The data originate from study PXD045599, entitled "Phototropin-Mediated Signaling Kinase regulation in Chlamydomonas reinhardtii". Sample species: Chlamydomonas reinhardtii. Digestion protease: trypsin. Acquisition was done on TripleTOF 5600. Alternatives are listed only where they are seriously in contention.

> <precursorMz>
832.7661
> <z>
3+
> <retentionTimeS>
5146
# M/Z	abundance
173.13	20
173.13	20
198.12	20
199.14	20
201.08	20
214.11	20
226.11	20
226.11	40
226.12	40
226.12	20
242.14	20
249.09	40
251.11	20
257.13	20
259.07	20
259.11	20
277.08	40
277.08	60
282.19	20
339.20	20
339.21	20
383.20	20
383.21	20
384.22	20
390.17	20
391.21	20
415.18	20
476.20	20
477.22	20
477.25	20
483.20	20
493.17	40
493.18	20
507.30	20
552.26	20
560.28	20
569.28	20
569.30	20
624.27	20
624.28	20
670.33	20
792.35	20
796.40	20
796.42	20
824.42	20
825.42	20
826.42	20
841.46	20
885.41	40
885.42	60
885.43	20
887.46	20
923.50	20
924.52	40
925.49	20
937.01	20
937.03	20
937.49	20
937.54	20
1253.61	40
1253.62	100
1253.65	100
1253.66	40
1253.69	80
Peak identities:
* 249.09 = a2
* 259.07 = b2-H2O
* 277.08 = b2
* 383.21 = y3
* 493.18 = b4-H2O
* 569.28 = y5
* 624.27 = b5
* 670.33 = y6
* 792.35 = b7
* 796.42 = y16 2+
* 885.42 = y9
* 937.01 = y19 2+
* 1253.62 = y13
Potential peptides:
1) M(ox)ESFLPAIPQLPASLGASTADAHR (confidence 90%)
Molecular formula: C109H174N30O35S
Theoretical neutral mass: 2495.2479 Da
Precursor error: +11.5 ppm
Explained intensity: 25%
Protein match: Arginine biosynthesis bifunctional protein ArgJ, chloroplastic (CHLRE_16g694850v5, A0A2K3CSB8)
Location: 177-200
Taxon: Chlamydomonas reinhardtii
Precursor neutral mass: 2495.276 Da